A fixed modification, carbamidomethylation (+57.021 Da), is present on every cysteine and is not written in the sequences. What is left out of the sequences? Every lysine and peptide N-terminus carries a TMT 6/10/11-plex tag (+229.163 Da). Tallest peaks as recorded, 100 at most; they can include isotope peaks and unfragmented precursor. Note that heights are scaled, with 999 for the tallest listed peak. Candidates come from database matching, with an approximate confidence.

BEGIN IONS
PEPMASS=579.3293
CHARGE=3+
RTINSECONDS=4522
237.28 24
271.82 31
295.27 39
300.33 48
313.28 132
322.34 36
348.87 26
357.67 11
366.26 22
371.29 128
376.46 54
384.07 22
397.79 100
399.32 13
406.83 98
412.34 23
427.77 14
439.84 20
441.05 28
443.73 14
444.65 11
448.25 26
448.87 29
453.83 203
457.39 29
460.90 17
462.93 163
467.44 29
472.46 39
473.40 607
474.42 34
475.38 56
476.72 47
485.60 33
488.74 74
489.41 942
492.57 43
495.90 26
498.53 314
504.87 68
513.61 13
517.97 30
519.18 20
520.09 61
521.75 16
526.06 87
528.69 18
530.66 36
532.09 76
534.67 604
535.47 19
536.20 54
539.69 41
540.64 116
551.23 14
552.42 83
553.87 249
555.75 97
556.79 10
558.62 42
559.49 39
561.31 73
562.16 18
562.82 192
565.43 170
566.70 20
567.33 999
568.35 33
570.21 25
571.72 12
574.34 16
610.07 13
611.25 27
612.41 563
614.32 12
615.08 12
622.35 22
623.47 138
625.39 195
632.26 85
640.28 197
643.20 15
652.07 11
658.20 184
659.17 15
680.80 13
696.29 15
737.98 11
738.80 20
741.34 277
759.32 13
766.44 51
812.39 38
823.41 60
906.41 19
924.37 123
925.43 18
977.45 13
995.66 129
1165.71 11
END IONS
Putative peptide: AVVLPGGTATS[Phospho]PK (confidence 0.99)
PTMs: phosphorylation on S11
Calculated mass: 1734.9687 Da
Precursor error: -1.5 ppm
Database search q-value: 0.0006
Taxon: Homo sapiens
Precursor neutral mass: 1734.966 Da
Stretches of unproven order: A1-L4, P5-G6, P12-K13
Annotated peaks:
* 271.82 = y3-H3PO4 2+
* 322.34 = y4-H3PO4 2+
* 371.29 = y4 2+
* 406.83 = y5 2+
* 412.34 = b7 2+
* 453.83 = b8-H2O 2+
* 457.39 = y6 2+
* 462.93 = b8 2+
* 473.40 = y2
* 474.42 = y2 isotope
* 489.41 = b9-H2O 2+
* 498.53 = b9 2+
* 553.87 = y9-H2O 2+
* 562.82 = y9 2+
* 570.21 = y10-H3PO4 2+
* 612.41 = b4
* 622.35 = y3-H2O
* 623.47 = b11-H2O 2+
* 632.26 = b11 2+ or b12-H3PO4 2+
* 640.28 = y3
* 741.34 = y4
* 766.44 = b6
* 812.39 = y5
* 823.41 = b7
* 995.66 = b9
* 1165.71 = b11-H3PO4

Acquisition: The sample was sourced from Homo sapiens. Experimental condition: strain: HEK293T; material: cells; extract: phosphopeptide enrichment (Fe-NTA); fraction: 1. The protease used was trypsin. Tandem mass spectra were obtained on Orbitrap Fusion Lumos by means of CID fragmentation. MS2 resolution: low (0.5 m/z tolerance).